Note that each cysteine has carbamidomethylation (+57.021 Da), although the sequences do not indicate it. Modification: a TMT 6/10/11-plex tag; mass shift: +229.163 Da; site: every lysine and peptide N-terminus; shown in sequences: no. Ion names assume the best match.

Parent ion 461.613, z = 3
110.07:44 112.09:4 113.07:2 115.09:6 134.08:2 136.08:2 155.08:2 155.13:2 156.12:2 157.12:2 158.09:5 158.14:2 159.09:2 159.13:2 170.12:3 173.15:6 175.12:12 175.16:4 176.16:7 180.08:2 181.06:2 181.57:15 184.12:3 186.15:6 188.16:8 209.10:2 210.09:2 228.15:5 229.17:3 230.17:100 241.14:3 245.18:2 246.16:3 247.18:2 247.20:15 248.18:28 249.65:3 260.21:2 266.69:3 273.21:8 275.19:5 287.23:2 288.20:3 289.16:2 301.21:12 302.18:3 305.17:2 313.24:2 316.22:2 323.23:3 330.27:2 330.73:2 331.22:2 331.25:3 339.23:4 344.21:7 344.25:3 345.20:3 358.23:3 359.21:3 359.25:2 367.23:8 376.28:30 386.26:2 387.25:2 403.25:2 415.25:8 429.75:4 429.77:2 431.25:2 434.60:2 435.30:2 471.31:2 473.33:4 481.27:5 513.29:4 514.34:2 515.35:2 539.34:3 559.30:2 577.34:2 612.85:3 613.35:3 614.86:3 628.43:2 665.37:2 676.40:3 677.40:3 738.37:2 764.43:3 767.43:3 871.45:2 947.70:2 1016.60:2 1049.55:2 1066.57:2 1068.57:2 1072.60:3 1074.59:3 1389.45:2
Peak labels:
  376.28 y_1
  266.69 y_2++
  323.23 y_3++
  1016.60 y_6
  367.23 b_1
  184.12 b_1++
  481.27 b_2
  241.14 b_2++
  305.17 b_3++
  738.37 b_4
  359.25 y_1-NH3
  515.35 y_2-NH3
  628.43 y_3-NH3
  339.23 a_1
  110.07 immonium H
  112.09 immonium R-NH3
  230.17 intact tag
Assignment: HNQELRK
Chance of being right: 0.98
Modified residues: only the fixed ones; Formula: C54[13C]8H105N17[15N]2O16; Bond coverage: 6 of 6; Protein: Myomegalin (Pde4dip, Q80YT7); Organism: Mus musculus; Residues whose order the peaks leave open: none

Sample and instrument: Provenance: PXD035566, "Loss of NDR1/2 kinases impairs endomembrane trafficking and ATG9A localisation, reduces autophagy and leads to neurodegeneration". The sample derives from Mus musculus. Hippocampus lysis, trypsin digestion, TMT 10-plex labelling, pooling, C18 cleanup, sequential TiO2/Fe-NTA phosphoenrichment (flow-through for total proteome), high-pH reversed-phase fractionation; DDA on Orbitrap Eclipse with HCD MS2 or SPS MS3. Recorded for this sample: strain: C57BL/6J background; material: hippocampus; time: postnatal day 20; extract: total proteome (phospho-enrichment flow-through), high-pH reversed-phase fraction; tmt mix: 5 control and 5 Ndr1/2 double knockout hippocampi; fraction: high-pH fraction 4. Digestion of the proteins employed trypsin. How were the spectra acquired? On Orbitrap Eclipse, using HCD.